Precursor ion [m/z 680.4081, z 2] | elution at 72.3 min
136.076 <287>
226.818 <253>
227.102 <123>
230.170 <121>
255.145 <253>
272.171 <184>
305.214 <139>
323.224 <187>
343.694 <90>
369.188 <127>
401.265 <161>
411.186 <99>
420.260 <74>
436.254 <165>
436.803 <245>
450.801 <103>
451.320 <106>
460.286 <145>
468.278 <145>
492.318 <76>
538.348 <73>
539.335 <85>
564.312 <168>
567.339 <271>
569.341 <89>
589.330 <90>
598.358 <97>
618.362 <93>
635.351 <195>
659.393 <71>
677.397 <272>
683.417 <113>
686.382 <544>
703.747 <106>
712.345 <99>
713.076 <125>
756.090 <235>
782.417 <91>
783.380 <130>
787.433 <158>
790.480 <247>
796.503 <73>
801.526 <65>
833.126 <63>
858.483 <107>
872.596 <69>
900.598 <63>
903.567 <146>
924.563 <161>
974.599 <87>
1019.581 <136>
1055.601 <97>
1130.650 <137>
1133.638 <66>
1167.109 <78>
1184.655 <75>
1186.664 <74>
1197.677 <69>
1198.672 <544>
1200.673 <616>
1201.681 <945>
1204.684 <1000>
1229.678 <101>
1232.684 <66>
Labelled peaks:
y2 +PR 272.17
y6 683.42
y7 +I 796.50
y8 +Q 924.56
b1 +[TMTpro]-M 436.25
b2 +Q 564.31
b3 +I 677.40
b4 +L 790.48
b5 +L 903.57
b6 +A 974.60
y2-NH3 255.15
y3-NH3 369.19
intact tag 305.21
Top candidate: [TMTpro]-MQILLANPR
Confidence in the match: near certain
Other possibilities: n/a
Chemical formula: C54[13C]7H107N15[15N]2O15S; Matched intensity: 19%; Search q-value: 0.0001
Probable co-eluting peptide: [TMTpro]-RGVLAVMPDM[Oxidation]DK[TMTpro]FPYTVR, 4+, precursor 680.63. Ions: y5 635.35, y6 782.42, b5 801.53, b6 900.60

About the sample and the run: The digest was prepared with trypsin. The instrument in this experiment was Orbitrap Fusion Lumos.